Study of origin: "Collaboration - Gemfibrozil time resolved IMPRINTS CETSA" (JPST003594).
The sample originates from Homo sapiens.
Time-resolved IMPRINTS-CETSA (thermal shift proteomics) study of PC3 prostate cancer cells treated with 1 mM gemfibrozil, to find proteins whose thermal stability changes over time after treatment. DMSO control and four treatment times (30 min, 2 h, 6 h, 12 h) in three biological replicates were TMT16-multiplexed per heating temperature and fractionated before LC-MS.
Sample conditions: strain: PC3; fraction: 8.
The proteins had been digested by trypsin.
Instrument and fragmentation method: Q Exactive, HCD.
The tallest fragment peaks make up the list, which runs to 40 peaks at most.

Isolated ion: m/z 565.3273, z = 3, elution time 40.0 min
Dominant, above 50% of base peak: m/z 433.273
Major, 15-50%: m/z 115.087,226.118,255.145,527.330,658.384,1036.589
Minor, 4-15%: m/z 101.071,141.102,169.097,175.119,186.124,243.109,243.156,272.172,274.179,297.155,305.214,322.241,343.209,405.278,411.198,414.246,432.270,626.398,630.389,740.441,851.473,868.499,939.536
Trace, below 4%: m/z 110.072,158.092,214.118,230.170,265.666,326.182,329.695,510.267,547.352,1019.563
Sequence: [+304.2071]-QPQPAQNVLAAPR (confidence 99%)
Modifications: a TMTpro tag on the N-terminus; Calculated mass: 1692.9596 Da; Precursor error: +0.3 ppm; Share of listed intensity explained: 85%; Cleavages seen: 11 of 12; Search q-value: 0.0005; Neutral mass: 1692.960 Da
Interpreted peaks: 101.07 immonium Q, 141.10 internal PA-CO, 158.09 y1-NH3, 169.10 internal PA, 175.12 y1, 186.12 internal NV-CO, 214.12 internal NV, 226.12 internal PQ, 243.11 internal QN, 255.15 y2-NH3, 272.17 y2, 297.16 internal QPA, 305.21 whole tag, 326.18 y3-NH3, 343.21 y3, 405.28 a1, 411.20 internal PAQN, 414.25 y4, 433.27 b1, 510.27 internal PAQNV, 527.33 y5, 626.40 y6, 630.39 a3, 658.38 b3, 740.44 y7, 851.47 y8-NH3, 868.50 y8, 939.54 y9, 1019.56 y10-NH3, 1036.59 y10